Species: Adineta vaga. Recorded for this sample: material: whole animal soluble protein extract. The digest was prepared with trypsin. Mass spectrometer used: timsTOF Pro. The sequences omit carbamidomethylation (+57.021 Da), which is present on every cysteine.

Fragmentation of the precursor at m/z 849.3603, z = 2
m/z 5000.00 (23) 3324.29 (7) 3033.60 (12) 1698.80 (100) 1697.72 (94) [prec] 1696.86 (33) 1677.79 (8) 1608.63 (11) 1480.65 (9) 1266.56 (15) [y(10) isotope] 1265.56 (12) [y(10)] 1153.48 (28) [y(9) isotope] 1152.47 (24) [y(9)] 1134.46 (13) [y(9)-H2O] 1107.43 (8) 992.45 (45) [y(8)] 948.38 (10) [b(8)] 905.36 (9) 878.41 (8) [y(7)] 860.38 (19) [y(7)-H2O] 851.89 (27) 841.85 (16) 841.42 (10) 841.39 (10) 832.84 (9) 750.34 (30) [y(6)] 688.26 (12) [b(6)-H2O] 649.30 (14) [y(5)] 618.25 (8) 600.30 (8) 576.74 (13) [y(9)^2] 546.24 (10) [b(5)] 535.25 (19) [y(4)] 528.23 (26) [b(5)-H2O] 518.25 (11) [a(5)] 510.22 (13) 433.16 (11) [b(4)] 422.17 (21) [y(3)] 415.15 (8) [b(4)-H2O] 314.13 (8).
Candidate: ESDTLCNQTNLCDK
Reliability: almost certain
Could also be: none
Mass error: +1.6 ppm
Intensity explained: 57%
Backbone bonds with an ion: 8 of 13